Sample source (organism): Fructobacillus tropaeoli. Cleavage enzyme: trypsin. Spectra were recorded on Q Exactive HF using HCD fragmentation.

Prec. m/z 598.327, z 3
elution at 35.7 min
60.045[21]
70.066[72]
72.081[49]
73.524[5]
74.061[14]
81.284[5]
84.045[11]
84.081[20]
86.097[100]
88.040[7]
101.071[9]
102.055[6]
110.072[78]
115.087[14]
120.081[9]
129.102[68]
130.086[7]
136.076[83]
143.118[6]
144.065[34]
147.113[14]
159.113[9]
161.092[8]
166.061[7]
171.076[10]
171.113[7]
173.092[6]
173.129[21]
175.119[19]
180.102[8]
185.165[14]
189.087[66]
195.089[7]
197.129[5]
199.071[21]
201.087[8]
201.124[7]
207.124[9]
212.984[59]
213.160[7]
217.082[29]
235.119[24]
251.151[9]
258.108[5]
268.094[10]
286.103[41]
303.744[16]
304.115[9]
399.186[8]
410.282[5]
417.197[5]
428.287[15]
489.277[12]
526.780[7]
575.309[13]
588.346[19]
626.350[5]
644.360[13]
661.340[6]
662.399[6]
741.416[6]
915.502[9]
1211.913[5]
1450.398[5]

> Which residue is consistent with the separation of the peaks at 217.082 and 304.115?
The interval measures 87.033 and matches serine (S), residue mass 87.032.

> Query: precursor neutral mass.
From (m/z − 1.00728) × 3 we get 1791.959 Da.

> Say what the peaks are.
175.119: y(1)+ | 489.277: y(4)+ | 588.346: y(5)+ | 915.502: y(10)+ | 526.780: y(11)++ | 575.309: y(12)++ | 217.082: b(2)+ | 304.115: b(3)+ | 417.197: b(4)+ | 644.360: b(6)+ | 741.416: b(7)+ | 199.071: b(2)-H2O+ | 286.103: b(3)-H2O+ | 399.186: b(4)-H2O+ | 626.350: b(6)-H2O+ | 88.040: a(1)+ | 189.087: a(2)+ | 173.129: int SL-CO | 195.089: int HG | 197.129: int VP | 201.124: int SL | 207.124: int PH-CO | 235.119: int PH | 428.287: int SLKV | 60.045: immonium S | 70.066: immonium P | 72.081: immonium V | 74.061: immonium T | 84.045: immonium Q-NH3 | 84.081: immonium K-NH3 | 86.097: immonium L/I | 101.071: immonium Q | 110.072: immonium H

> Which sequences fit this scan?
DTSLKVPHGGGGVVQSVR, probability 99%